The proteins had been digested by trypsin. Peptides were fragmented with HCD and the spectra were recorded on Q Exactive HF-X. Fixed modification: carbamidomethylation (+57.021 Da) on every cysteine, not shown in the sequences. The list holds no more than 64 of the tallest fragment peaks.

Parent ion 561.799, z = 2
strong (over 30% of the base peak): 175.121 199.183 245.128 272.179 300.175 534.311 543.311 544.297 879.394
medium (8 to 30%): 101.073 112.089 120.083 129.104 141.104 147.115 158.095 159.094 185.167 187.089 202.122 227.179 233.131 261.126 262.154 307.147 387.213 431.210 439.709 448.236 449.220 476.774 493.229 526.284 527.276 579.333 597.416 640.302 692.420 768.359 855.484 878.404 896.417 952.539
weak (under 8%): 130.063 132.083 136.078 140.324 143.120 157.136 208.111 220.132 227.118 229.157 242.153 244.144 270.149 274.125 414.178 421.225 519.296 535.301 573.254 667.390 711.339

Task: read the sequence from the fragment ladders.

The precursor m/z of 561.799 at charge 2+ translates to a neutral mass of 1121.583 Da.

y ions read from the C-terminal end; the starting point is water plus a proton (19.018):
y1 147.115: +128.097 = K
y2 307.147: +160.032 = C(+57.02)
y3 493.229: +186.082 = W
y4 640.302: +147.073 = F
y5 711.339: +71.037 = A
y6 768.359: +57.020 = G
y7 896.417: +128.058 = Q
Beyond the last y ion, up to the whole peptide (MH+): 226.17 = tentatively L/I + L/I

From these steps alone: [226.17]QGAFWCK.

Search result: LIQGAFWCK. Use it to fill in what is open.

The gap of 226.17 is LI, calculated 226.168.
Total: 1121.569 Da calculated, 1121.583 Da from the precursor.

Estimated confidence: 99%
Interpreted peaks: 101.073 immonium Q, 120.083 immonium F, 129.104 y1-H2O+, 147.115 y1+, 159.094 immonium W, 199.183 a2+, 227.179 b2+, 307.147 y2+, 493.229 y3+, 640.302 y4+, 711.339 y5+, 768.359 y6+, 879.394 y7-NH3+, 896.417 y7+